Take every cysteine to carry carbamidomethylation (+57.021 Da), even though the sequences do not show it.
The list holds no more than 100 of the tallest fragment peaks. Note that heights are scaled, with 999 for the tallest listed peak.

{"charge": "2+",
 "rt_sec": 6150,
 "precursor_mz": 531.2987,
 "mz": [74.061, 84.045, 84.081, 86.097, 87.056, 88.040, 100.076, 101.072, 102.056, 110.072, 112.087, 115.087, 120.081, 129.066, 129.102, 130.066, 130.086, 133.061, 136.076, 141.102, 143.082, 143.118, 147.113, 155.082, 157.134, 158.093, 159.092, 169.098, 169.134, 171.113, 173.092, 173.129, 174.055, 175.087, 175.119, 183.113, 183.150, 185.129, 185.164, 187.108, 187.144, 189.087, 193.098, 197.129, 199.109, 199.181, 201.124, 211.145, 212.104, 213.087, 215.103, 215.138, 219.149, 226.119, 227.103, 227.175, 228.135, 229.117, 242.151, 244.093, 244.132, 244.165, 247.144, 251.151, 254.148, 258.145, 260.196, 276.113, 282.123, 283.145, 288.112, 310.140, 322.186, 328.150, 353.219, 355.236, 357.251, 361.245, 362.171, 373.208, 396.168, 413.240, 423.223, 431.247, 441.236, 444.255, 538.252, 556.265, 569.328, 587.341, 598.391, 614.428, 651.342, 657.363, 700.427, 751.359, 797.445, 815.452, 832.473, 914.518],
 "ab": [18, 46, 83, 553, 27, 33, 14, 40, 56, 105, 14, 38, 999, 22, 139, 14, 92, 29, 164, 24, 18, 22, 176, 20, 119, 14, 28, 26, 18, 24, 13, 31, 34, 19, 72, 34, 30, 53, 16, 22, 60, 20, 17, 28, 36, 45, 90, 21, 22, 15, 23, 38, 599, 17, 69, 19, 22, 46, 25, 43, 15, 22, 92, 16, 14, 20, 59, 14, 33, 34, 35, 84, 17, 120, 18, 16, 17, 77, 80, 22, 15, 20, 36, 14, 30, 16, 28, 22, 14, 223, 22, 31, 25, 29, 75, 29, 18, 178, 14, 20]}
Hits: {"FVDLPETIK": 0.99}
Elemental formula: C50H80N10O15
Theoretical neutral mass: 1060.5805 Da
Precursor mass error: +2.2 ppm
Intensity explained: 70%
Bond coverage: 7 of 8
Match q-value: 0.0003
From protein: Alpha,alpha-trehalose-phosphate synthase [UDP-forming] 2 (tps-2, O45380)
Position in protein: 556-564
Species: Caenorhabditis elegans
Observed mass: 1060.583 Da
Order not fixed by the main ion series: P5-E6
Matched peaks: [(147.11, "y1"), (260.20, "y2"), (361.25, "y3"), (587.34, "y5"), (700.43, "y6"), (815.45, "y7"), (914.52, "y8"), (247.14, "b2"), (362.17, "b3"), (129.10, "y1-H2O"), (130.09, "y1-NH3"), (569.33, "y5-H2O"), (797.45, "y7-H2O"), (219.15, "a2"), (183.15, "LP-CO internal"), (187.11, "VD-CO internal"), (187.14, "TI-CO internal"), (197.13, "TI-H2O internal"), (199.11, "PE-CO internal"), (201.12, "DL-CO internal"), (211.15, "LP internal"), (215.10, "VD internal"), (215.14, "TI internal"), (227.10, "PE internal"), (229.12, "DL internal"), (310.14, "PET-H2O internal"), (328.15, "PET internal"), (441.24, "LPET internal"), (74.06, "Imm-T"), (84.05, "Imm-E-H2O"), (84.08, "Imm-K-NH3"), (86.10, "Imm-L/I"), (88.04, "Imm-D"), (102.06, "Imm-E"), (120.08, "Imm-F")]

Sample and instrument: Species listed for the study: Caenorhabditis elegans and Homo sapiens. Cleavage enzyme: trypsin. Fragmentation: HCD; instrument: Q Exactive HF.